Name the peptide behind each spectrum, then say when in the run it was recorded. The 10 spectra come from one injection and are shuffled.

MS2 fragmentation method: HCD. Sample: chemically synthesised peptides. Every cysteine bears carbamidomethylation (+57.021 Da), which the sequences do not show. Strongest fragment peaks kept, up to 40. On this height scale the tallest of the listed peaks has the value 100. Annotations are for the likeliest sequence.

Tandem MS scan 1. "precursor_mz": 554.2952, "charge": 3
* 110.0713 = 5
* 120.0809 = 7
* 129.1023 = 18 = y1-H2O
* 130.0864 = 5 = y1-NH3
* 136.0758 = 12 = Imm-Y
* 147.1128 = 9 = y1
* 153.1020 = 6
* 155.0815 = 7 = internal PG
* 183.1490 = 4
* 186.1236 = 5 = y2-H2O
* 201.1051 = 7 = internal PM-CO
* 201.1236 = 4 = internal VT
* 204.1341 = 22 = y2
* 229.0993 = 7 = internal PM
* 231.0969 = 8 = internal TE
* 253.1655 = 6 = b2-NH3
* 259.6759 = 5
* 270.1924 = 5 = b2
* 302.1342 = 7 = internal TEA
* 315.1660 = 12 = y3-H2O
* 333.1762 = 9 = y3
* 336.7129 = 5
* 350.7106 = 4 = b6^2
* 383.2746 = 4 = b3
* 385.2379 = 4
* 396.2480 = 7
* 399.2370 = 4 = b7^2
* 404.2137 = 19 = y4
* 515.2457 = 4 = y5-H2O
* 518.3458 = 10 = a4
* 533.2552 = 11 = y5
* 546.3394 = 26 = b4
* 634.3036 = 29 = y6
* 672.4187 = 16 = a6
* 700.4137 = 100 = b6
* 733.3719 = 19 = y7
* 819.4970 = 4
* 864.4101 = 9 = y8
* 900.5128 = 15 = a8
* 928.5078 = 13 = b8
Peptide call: LRLYPGPMVTEAEGK
Est. probability: 0.99
tR = 36.3 min

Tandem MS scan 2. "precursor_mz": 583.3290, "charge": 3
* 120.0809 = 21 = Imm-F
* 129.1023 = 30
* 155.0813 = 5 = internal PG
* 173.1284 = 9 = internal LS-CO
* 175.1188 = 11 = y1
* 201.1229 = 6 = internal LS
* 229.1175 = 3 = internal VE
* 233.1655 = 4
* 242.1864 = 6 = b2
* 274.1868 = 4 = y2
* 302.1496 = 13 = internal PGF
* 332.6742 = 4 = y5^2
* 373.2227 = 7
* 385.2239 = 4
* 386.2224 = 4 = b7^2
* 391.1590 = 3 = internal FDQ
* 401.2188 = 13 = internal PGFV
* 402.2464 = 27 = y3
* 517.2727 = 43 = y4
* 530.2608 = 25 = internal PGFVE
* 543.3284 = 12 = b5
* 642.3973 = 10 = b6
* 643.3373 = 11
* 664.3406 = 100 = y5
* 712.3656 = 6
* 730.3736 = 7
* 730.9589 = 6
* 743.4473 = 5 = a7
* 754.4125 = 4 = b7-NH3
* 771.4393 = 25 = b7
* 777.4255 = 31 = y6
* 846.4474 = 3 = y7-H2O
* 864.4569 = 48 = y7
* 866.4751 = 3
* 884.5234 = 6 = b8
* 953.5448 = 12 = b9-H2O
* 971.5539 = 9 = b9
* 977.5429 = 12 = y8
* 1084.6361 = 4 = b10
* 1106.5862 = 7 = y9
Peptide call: KIPGFVELSLFDQVR
Est. probability: 0.99
tR = 52.2 min

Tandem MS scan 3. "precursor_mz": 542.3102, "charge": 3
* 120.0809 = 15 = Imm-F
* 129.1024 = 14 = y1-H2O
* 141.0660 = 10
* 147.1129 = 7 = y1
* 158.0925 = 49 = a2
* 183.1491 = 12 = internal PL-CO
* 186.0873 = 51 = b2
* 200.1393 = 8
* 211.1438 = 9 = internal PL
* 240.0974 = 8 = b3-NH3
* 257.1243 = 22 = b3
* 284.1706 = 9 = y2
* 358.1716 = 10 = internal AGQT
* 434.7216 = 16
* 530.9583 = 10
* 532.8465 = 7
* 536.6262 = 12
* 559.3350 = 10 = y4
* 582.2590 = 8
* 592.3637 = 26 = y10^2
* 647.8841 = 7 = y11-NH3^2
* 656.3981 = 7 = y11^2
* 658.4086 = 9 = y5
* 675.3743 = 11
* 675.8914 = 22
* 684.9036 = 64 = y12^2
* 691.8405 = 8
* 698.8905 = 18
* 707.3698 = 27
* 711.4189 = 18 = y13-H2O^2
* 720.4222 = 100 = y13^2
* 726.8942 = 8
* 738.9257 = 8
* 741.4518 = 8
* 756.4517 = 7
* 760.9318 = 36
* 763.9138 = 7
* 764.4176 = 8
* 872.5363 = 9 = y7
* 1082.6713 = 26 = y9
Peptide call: NAAGQTPLTIVFKHK
Est. probability: 0.99
tR = 35.4 min

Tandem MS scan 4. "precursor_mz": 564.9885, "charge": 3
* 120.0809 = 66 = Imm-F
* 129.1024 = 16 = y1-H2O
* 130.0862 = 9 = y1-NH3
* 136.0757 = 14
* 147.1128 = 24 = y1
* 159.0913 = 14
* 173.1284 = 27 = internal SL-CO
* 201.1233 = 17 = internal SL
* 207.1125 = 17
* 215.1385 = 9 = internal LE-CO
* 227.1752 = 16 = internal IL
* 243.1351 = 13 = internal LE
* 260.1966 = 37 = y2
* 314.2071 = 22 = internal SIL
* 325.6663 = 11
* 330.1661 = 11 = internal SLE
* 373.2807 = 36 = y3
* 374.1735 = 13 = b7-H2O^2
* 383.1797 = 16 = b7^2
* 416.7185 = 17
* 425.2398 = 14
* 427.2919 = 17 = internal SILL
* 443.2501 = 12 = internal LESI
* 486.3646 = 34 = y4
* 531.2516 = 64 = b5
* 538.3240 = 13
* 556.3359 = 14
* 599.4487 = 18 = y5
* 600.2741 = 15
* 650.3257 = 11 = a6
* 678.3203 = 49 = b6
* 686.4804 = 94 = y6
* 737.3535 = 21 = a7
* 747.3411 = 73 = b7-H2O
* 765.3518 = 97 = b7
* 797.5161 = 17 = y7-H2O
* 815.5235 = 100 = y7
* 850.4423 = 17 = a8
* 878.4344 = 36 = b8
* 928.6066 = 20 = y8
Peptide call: SRTGEFSLESILLLK
Est. probability: 0.99
tR = 53.8 min

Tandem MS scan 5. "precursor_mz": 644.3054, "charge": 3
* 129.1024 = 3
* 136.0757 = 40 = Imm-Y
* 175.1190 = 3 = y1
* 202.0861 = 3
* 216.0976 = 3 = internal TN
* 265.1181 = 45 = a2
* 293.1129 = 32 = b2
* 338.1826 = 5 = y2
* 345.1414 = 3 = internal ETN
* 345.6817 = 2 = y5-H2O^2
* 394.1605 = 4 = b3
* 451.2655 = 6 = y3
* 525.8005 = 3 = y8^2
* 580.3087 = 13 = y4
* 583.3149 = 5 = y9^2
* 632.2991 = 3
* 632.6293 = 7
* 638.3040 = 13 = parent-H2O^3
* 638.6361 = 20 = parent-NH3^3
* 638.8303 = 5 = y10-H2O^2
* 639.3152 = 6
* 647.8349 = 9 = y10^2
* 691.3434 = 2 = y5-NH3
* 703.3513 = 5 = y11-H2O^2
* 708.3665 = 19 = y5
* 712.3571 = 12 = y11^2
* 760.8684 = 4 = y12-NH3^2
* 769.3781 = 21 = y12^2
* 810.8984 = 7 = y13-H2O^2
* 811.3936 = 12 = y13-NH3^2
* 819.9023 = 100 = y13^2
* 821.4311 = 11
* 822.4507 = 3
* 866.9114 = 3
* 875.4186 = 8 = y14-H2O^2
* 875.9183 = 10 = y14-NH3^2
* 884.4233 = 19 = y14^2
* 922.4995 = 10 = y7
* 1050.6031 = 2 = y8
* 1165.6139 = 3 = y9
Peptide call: YETNEEDKTLQEIYR
Est. probability: 0.99
tR = 32.1 min

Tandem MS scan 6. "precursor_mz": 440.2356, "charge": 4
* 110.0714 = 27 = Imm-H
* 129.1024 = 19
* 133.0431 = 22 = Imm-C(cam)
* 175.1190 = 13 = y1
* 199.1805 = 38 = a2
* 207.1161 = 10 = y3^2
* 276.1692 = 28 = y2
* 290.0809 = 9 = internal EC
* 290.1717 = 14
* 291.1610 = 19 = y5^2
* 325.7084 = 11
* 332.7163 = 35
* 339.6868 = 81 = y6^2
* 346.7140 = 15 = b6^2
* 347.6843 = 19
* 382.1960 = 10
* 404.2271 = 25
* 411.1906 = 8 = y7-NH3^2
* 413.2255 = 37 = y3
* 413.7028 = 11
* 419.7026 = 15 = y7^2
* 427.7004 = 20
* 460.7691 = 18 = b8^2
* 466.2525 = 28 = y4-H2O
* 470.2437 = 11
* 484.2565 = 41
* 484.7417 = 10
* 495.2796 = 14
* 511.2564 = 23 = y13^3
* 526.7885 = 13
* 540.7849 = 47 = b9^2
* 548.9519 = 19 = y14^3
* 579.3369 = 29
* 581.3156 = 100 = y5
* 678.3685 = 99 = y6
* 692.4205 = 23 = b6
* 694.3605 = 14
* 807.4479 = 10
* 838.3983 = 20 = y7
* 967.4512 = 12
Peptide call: LLTRAHVECPPAHTR
Est. probability: 0.99
tR = 15.9 min

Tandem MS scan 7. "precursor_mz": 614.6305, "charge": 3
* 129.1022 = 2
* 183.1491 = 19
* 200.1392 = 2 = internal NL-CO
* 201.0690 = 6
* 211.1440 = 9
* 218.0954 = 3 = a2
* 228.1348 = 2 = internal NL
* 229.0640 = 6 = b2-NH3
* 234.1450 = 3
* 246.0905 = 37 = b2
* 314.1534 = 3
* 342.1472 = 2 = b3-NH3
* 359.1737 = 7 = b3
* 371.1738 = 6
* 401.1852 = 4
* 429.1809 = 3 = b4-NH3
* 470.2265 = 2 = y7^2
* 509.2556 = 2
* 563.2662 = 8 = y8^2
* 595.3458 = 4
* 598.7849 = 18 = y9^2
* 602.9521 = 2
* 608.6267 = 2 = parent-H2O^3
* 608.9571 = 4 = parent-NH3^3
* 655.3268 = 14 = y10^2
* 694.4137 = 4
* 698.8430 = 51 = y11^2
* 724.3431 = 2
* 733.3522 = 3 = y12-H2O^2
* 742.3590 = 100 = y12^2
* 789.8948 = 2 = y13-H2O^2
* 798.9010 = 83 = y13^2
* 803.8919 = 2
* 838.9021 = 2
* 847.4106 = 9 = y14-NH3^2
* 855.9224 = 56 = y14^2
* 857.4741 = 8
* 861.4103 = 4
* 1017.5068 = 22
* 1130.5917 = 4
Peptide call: MNLSSLAWEQMGRYR
Est. probability: 0.99
tR = 43.9 min

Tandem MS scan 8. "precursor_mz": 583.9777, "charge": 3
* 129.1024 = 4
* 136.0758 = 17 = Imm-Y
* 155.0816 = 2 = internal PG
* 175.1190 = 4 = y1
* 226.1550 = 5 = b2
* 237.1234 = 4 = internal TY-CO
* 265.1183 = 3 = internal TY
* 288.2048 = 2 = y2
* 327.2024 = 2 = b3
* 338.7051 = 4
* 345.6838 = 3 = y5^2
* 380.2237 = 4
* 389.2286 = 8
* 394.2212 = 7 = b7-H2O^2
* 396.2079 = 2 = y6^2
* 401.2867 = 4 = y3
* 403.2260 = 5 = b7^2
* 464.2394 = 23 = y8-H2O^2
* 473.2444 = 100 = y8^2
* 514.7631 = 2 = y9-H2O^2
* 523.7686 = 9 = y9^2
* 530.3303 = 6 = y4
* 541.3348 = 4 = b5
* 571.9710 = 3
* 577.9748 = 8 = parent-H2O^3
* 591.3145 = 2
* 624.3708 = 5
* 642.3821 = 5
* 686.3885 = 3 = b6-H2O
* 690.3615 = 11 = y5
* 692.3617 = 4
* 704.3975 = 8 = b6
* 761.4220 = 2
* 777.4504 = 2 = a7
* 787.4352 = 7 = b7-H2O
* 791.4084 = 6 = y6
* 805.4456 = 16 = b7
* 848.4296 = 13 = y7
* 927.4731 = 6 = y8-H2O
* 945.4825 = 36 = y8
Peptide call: PKTITYTPGTCELLR
Est. probability: 0.99
tR = 33.2 min

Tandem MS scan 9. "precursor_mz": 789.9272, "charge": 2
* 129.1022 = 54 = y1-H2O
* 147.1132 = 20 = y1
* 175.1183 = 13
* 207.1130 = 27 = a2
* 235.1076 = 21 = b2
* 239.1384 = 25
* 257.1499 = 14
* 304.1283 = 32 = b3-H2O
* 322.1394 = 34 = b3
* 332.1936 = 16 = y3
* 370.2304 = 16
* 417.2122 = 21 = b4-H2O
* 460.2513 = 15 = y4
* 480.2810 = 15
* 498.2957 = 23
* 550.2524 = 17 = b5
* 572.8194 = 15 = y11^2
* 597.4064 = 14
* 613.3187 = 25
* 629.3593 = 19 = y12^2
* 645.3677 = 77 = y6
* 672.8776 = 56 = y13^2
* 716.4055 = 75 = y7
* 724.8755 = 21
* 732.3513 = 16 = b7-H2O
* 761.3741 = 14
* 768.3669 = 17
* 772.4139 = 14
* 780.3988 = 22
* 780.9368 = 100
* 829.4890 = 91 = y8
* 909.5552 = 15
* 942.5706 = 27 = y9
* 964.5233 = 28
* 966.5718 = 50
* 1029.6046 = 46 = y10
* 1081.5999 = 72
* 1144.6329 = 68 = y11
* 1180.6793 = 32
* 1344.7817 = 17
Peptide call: SFSIDSILAGKQGQK
Est. probability: 0.99
tR = 41.5 min

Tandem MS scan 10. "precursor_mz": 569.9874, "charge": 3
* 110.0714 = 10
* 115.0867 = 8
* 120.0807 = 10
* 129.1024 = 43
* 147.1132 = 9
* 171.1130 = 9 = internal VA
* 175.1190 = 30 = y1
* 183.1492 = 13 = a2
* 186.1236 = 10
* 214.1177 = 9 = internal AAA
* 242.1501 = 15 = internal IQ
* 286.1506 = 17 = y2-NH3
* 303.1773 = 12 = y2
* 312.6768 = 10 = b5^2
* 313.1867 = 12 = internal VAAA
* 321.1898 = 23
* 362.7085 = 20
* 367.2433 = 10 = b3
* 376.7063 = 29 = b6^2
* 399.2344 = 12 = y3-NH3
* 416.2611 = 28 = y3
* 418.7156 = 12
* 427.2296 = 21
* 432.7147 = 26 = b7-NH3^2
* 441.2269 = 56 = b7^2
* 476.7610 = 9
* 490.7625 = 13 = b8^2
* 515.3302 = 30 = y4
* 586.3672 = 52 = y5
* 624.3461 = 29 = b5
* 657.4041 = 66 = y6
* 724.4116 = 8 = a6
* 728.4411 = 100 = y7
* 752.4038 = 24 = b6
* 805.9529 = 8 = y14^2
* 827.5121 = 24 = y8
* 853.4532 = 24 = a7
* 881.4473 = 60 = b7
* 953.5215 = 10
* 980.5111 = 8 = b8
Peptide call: PLREQQEVAAAVIQR
Est. probability: 0.99
tR = 29.6 min